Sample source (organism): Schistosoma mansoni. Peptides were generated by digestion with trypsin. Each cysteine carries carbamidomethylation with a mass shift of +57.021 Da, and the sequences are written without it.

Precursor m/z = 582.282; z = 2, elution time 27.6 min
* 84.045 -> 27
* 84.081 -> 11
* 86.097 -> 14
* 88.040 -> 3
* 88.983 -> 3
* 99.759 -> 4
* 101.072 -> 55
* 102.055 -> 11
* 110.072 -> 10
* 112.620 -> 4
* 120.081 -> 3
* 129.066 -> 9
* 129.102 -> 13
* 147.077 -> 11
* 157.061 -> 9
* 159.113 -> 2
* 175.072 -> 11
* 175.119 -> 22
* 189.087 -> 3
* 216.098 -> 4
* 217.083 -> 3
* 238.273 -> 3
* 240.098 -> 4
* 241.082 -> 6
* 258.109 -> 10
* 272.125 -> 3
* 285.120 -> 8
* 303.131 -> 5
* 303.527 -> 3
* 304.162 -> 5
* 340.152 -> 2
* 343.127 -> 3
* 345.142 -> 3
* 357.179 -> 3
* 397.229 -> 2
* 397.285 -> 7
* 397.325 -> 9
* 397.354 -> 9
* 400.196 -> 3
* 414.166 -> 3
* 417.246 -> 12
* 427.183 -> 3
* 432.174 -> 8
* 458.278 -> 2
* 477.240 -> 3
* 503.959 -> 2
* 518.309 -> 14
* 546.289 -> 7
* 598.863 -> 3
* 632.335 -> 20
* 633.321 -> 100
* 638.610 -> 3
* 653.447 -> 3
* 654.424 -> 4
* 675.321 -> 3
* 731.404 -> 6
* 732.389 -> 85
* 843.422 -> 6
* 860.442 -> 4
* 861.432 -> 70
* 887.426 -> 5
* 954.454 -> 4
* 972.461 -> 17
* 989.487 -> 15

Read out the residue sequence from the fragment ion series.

With m/z 582.282 and charge 2+, the precursor has a neutral mass of 1162.549 Da.

y series | from C-terminus | start H2O + H+ (19.018):
y1 175.119: +156.101 = R
y2 304.162: +129.043 = a mass that would fit E
y3 417.246: +113.084 = L/I
y4 546.289: +129.043 = E
y5 633.321: +87.032 = S
y6 732.389: +99.068 = V
y7 861.432: +129.043 = E
y8 989.487: +128.055 = Q
Taking the last y ion from MH+ leaves 174.07 = a mass that would fit S + S

b series, N-terminal end first, starting from the mass of a proton (1.007):
b2 175.072: +174.065 = a mass that would fit S + S
b3 303.131: +128.059 = Q
b4 432.174: +129.043 = E

Result: {174.065}QEVSEL{129.043}R, incomplete where a mass is shown. I and L are not distinguished.

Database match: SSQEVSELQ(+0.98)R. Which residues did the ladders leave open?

SS accounts for the 174.065 gap (calc. 174.064).
Q(+0.98) accounts for the 129.043 gap (calc. 129.043).
Total: 1162.547 Da calculated, 1162.549 Da from the precursor.

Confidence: secure
Ion assignments:
84.045	imm(E-H2O)
86.097	imm(L/I)
101.072	imm(Q)
102.055	imm(E)
147.077	a2+
157.061	b2-H2O+
175.072	b2+
175.119	y1+
189.087	int. SE-CO
216.098	int. SQ
217.083	int. SE
240.098	int. QE-H2O
258.109	int. QE
285.120	b3-H2O+
303.131	b3+
304.162	y2+
345.142	int. SQE
357.179	int. QEV
414.166	b4-H2O+
417.246	y3+
432.174	b4+
546.289	y4+
633.321	y5+
732.389	y6+
843.422	y7-H2O+
861.432	y7+
972.461	y8-NH3+
989.487	y8+